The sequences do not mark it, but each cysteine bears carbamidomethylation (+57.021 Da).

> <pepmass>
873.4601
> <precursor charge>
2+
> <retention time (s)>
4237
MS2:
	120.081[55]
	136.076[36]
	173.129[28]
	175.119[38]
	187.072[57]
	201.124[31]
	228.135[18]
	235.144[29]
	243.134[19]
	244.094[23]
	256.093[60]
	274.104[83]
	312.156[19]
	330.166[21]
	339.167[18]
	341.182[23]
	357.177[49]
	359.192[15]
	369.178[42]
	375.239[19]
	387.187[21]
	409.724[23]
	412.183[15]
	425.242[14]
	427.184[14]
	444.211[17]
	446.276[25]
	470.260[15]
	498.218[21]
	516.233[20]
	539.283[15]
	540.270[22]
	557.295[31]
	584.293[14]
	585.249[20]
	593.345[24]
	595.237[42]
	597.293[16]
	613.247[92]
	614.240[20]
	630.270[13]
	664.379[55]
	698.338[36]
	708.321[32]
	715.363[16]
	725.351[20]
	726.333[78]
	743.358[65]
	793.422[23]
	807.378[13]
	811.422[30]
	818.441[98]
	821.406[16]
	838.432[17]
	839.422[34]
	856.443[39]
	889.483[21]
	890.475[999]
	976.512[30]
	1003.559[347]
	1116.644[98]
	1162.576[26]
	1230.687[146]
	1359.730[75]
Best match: GESLENLLPEAFATVR - secure, 99%
Molecular formula: C77H124N20O26 | Theoretical neutral mass: 1744.8996 Da | Backbone bonds with an ion: 13 of 15 | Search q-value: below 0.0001 | Organism: Photorhabdus laumondii | Neutral mass: 1744.906 Da | Residues the ladder does not order: G1-E2, T14-V15
Ion assignments: y8 890.475; y9 1003.559; y11 1230.687; y10 1116.644; b6-NH3 613.247; b3 274.104; b7-NH3 726.333; y12 1359.730; b7 743.358; b3-H2O 256.093; b2 187.072; imm(F) 120.081; y6 664.379; internal LEN 357.177; b4-H2O 369.178; b8 856.443; y1 175.119; b8-NH3 839.422; internal SL 201.124; internal SL-CO 173.129; y4 446.276; y5 593.345; internal EN 244.094; y7 793.422; b5-H2O 498.218; b4 387.187; internal ESL 330.166; b6-NH3 iso1 614.240; b5 516.233; b7-H2O 725.351; internal ESL-H2O 312.156; y3 375.239; internal LE 243.134; internal LEN-H2O 339.167; internal NL 228.135; b8-H2O 838.432; internal SLEN 444.211; a7 715.363; internal LENL 470.260; a4 359.192; b6 630.270

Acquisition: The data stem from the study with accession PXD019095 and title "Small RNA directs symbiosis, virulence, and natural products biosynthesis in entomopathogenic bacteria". Source species: Photorhabdus laumondii. The proteins were cleaved with trypsin. MS used: Q Exactive.